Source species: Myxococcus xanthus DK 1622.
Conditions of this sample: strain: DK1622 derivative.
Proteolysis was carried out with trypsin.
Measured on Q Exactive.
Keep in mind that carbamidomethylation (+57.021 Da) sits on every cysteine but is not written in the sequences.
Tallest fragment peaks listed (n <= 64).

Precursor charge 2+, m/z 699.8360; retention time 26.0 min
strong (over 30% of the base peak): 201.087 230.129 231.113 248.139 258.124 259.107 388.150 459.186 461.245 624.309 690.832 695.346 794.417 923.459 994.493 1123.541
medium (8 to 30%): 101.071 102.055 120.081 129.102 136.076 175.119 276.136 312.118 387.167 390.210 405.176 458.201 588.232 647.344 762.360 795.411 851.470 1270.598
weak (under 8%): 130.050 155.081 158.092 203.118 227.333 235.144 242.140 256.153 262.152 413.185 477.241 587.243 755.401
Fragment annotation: 101.07 a1; 102.06 imm(E); 120.08 imm(F); 136.08 imm(Y); 158.09 y1-NH3; 175.12 y1; 201.09 internal-EA; 248.14 a2; 258.12 b2-H2O; 259.11 b2-NH3; 262.15 y2; 276.14 b2; 387.17 b3-H2O; 388.15 b3-NH3; 390.21 y3; 405.18 b3; 458.20 b4-H2O; 459.19 b4-NH3; 461.25 y4; 587.24 b5-H2O; 588.23 b5-NH3; 624.31 y5; 690.83 prec-H2O++; 695.35 y6; 794.42 y7; 923.46 y8; 994.49 y9; 1123.54 y10; 1270.60 y11
Putative IDs:
1. QFEAEVAYAQSR - 99%
Monoisotopic mass: 1397.6575 Da
Backbone bonds with an ion: 11 of 11
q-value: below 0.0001
Order not shown by the fragments: none